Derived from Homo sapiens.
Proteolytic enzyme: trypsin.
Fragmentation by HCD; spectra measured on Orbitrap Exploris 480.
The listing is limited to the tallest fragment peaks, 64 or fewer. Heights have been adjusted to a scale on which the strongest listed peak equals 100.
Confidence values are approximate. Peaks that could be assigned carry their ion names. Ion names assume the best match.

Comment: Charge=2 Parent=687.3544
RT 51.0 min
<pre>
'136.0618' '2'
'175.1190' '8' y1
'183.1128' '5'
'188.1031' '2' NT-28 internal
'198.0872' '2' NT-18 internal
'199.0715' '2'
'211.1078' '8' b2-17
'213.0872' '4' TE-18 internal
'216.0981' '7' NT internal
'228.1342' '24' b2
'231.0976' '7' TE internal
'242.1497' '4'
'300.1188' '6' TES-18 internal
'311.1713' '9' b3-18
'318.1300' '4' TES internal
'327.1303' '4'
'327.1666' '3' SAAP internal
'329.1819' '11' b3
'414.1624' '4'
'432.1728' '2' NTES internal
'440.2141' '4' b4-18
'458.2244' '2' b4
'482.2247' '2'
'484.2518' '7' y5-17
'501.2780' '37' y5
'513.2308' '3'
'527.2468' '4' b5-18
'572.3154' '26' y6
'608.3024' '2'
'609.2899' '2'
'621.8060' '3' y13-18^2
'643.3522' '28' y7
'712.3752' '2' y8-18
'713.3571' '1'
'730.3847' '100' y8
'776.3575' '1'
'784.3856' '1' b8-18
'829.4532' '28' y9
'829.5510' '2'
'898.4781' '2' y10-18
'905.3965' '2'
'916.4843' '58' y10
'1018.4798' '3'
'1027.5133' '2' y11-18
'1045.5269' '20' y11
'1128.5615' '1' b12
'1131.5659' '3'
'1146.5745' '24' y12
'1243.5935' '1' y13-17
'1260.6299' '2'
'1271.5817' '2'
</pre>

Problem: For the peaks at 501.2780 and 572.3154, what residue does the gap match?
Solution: The peaks are 71.0374 apart, matching alanine (A) with residue mass 71.0371.

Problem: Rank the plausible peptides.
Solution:
1. LNTESVSAAPSAAR (prob. 0.99)

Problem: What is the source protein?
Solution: CST complex subunit STN1 (STN1, Q9H668), residues 92 to 105.